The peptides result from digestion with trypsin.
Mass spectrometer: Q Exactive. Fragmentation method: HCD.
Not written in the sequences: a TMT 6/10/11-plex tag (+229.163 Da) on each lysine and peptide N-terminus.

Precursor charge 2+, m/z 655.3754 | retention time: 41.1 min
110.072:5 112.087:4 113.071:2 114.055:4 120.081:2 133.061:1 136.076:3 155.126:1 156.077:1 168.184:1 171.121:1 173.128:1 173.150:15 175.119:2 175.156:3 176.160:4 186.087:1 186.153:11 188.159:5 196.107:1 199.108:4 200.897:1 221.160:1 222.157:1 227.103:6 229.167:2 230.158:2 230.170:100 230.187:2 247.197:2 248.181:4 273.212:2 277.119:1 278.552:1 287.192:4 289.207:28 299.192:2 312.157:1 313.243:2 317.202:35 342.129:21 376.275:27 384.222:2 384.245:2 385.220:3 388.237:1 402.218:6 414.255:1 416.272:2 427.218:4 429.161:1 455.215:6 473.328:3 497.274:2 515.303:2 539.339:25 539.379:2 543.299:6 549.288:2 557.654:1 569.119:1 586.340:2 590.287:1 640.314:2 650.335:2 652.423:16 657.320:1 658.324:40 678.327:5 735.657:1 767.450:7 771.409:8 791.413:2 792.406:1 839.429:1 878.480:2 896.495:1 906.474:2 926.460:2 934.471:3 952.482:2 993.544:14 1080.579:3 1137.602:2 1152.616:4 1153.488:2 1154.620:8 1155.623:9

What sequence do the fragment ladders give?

Precursor neutral mass is 1308.736 Da (m/z 655.3754, charge state 2+).

From the C-terminus, the y series, with water plus one proton (19.018) as its origin:
y1 376.275: +357.257 = K(+229.16)
y2 539.339: +163.064 = Y
y3 652.423: +113.084 = L/I
y4 767.450: +115.027 = D
y5 896.495: +129.045 = E
y6 993.544: +97.049 = P
Delta mass, final y ion to intact peptide (MH+): 316.20 = S with the terminal +229.16

The b ions, taken from the N-terminus, build up from a proton (1.007):
b1 317.202: +316.195 = S with the terminal +229.16
b2 414.255: +97.053 = P
b3 543.299: +129.044 = E
b4 658.324: +115.025 = D
b5 771.409: +113.085 = L/I
b6 934.471: +163.062 = Y
The last b ion falls 357.26 short of MH+ minus water, which corresponds to K(+229.16)

The matched peptide reads SPEDIYK and has a calculated mass of 1308.733 Da. These steps cannot tell L from I.

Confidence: 99%
Fragment annotation: 136.076 Y immonium, 199.108 internal-PE-CO, 227.103 internal-PE, 230.170 cleaved tag, 289.207 a1, 317.202 b1, 342.129 internal-PED, 376.275 y1, 414.255 b2, 455.215 internal-PEDI, 497.274 y6 2+, 515.303 a3, 539.339 y2, 543.299 b3, 640.314 b4-H2O, 652.423 y3, 658.324 b4, 767.450 y4, 771.409 b5, 878.480 y5-H2O, 896.495 y5, 906.474 a6, 934.471 b6, 993.544 y6